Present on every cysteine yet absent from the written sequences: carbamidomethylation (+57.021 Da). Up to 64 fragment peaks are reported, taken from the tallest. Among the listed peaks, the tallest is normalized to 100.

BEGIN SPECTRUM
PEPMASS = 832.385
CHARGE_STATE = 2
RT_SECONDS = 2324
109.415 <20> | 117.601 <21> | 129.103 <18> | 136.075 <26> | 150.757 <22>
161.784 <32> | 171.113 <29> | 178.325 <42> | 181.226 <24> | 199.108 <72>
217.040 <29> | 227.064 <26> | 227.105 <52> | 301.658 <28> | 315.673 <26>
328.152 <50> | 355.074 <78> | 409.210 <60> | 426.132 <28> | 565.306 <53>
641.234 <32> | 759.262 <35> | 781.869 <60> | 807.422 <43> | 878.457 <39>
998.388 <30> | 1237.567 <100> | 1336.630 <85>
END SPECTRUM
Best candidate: TPEVDDEALEK[Formyl]FDK (90%)
Molecular formula: C72H110N16O29; Monoisotopic mass: 1662.7625 Da; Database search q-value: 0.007; Protein match: Beta-lactoglobulin (LGB, P02754); Organism: Bos taurus
What each peak is: 1237.567: y10+ | 1336.630: y11+ | 199.108: b2+ | 409.210: y3+ | 781.869: y13++ | 565.306: y4+ | 227.105: internal PE | 328.152: b3+ | 807.422: y6+ | 878.457: y7+ | 171.113: a2+ | 129.103: y1-H2O+

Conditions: The sample was sourced from Homo sapiens. Conditions of this sample: strain: HEK293T; material: cell lysate immunoprecipitate; genotype: Flag-DCLK1 overexpression; extract: co-immunoprecipitation. Proteolysis was carried out with trypsin. The measurements used Q Exactive Plus as the mass spectrometer and HCD for fragmentation.